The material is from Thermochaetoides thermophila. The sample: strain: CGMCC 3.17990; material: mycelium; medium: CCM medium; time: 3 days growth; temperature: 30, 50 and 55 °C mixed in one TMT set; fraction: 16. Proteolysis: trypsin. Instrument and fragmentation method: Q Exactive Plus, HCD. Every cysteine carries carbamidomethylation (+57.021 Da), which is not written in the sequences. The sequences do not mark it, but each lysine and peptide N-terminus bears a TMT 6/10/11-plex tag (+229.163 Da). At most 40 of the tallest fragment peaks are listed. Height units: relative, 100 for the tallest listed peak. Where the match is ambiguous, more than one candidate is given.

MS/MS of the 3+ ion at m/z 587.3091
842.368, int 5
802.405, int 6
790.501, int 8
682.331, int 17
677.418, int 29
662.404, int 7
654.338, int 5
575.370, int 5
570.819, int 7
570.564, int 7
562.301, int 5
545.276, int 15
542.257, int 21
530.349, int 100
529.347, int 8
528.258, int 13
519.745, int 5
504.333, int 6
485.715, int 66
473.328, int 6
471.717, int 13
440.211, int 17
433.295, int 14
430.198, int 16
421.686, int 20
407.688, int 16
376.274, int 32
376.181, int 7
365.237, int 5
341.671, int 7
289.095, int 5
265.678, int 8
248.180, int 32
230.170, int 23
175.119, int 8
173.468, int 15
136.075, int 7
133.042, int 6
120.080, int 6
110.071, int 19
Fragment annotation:
mz,ion
376.274,y1
433.295,y2
530.349,y3
265.678,y3 2+
677.418,y4
790.501,y5
545.276,b3
682.331,b4
341.671,b4 2+
842.368,b5
421.686,b5 2+
485.715,b6 2+
542.257,b7 2+
654.338,a4
289.095,internal CQ
110.071,imm. H
120.080,imm. F
133.042,imm. C(cam)
230.170,tag ion
Potential peptides: {"DAEHCQLFPGK": "99%"}
Formula: C72[13C]8H124N18[15N]2O22S | Calculated monoisotopic mass: 1758.9129 Da | Precursor error: -4.2 ppm | Intensity explained: 66% | Cleavages seen: 8 of 10 | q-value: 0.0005 | From protein: Phospholipase D1 (CTHT_0046000, G0S9I4) | Protein positions: 996-1006 | Organism: Chaetomium thermophilum | Neutral mass: 1758.905 Da | Order not shown by the fragments: D1-E3